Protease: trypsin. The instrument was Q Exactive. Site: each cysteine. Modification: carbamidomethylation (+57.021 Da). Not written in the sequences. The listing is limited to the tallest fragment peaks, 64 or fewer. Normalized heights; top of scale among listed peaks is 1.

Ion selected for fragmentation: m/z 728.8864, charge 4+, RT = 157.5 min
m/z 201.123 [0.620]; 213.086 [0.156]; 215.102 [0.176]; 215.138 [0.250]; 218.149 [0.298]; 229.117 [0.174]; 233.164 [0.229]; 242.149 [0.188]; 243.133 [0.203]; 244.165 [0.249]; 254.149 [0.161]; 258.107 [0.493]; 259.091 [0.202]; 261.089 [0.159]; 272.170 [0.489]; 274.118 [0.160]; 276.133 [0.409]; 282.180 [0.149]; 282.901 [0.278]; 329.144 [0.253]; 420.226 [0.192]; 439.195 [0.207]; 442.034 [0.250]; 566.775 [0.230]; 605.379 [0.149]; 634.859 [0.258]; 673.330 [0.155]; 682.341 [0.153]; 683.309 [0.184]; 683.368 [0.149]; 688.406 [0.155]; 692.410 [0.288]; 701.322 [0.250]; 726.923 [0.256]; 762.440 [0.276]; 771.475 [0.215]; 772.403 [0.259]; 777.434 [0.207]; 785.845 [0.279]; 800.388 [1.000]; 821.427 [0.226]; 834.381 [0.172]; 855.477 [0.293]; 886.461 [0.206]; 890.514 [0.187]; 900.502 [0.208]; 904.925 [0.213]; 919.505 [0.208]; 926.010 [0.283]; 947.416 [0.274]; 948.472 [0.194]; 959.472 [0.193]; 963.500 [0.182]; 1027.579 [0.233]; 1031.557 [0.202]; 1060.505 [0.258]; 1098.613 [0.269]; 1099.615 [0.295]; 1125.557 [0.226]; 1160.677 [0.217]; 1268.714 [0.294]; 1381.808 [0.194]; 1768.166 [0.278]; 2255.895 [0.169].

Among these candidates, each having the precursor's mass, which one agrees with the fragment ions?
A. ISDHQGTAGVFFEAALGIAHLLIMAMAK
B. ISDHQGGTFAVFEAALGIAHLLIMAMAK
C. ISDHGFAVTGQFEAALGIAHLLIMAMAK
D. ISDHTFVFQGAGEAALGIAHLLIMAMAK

ISDHTFVFQGAGEAALGIAHLLIMAMAK, listed as D.

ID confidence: almost certain, 99%
Peak identities:
201.12 → b2
218.15 → y2
242.15 → internal-ALG
258.11 → internal-AGE
276.13 → y5++
329.14 → internal-AGEA
420.23 → y4
566.78 → b10++
634.86 → y12++
673.33 → a6
683.31 → b6-H2O
701.32 → b6
726.92 → y14++
762.44 → y15++
777.43 → y7
800.39 → b7
855.48 → y17++
890.51 → y8
919.51 → y19++
1027.58 → y9
1098.61 → y10
1099.62 → y10 M+1
1268.71 → y12
1381.81 → y13